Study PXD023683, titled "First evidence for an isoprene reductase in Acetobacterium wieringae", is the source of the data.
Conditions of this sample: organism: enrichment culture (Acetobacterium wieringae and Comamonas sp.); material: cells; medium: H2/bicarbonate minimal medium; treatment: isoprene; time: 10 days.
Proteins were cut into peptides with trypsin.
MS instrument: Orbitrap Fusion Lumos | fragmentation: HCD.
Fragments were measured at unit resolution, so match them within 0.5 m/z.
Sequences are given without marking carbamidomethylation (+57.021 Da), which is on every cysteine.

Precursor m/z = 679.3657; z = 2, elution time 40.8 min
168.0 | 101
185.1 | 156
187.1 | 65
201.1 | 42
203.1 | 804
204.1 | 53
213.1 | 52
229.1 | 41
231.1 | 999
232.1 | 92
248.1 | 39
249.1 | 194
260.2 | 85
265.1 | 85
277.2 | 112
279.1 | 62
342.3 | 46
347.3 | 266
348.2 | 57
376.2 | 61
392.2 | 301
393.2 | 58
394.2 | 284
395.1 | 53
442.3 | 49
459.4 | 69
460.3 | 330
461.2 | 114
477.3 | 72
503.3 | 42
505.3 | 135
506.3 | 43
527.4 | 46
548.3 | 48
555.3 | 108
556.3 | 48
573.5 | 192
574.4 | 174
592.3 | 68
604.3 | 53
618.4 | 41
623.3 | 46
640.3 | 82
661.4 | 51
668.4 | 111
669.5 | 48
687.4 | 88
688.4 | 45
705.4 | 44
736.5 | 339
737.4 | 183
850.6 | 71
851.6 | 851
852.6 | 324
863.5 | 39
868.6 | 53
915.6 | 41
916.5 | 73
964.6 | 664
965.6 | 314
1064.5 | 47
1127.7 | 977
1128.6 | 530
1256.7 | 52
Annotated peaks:
  231.1 b2
  1127.7 y9
  851.6 y7
  203.1 a2
  964.6 y8
  1128.6 y9 13C
  736.5 y6
  460.3 y4
  852.6 y7 13C
  965.6 y8 13C
  394.2 b3
  347.3 y3
  573.5 y5
  737.4 y6 13C
  461.2 y4 13C
  260.2 y2
  376.2 b3-H2O
  395.1 b3 13C
  604.3 b5-H2O
  1256.7 y10
  213.1 b2-H2O
  442.3 y4-H2O
Top hit: TEYLDYILSIK [confident, 99%]
Molecular formula: C64H100N12O20
Precursor mass error: -0.6 ppm